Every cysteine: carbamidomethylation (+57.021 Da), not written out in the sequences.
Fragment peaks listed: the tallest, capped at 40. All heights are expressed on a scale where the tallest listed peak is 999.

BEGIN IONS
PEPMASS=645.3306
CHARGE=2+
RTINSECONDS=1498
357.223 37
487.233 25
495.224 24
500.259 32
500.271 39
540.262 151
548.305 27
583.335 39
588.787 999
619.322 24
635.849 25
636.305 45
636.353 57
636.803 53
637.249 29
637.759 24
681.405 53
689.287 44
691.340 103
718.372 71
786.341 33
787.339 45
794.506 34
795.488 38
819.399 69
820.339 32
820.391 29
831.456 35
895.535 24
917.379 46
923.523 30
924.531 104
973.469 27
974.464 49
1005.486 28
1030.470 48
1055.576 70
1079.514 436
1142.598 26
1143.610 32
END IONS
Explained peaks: 691.340 = y7; 819.399 = y8 +Q; 1079.514 = y10 +PY; 540.262 = y10++; 588.787 = y11++ +P; 1030.470 = b10
Candidate: LPPYQGGGEMIK [90%]
PTMs: none
Theoretical neutral mass: 1288.6486 Da
Precursor mass error: -1.5 ppm
Intensity explained: 58%
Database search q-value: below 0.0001
Precursor neutral mass: 1288.647 Da
Order not fixed by the main ion series: P3-Y4, G6-M10, I11-K12

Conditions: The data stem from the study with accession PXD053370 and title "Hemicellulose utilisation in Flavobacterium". The sample material stems from Flavobacterium sp. F52. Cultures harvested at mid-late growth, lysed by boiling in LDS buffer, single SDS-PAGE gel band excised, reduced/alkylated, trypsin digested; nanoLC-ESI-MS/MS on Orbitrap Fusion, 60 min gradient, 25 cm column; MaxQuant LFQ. Sample conditions: strain: DSM2064 (UW101); material: whole cells; medium: minimal A medium with xyloglucan. Proteolysis: trypsin. The mass spectrometer used for acquisition was Orbitrap Fusion.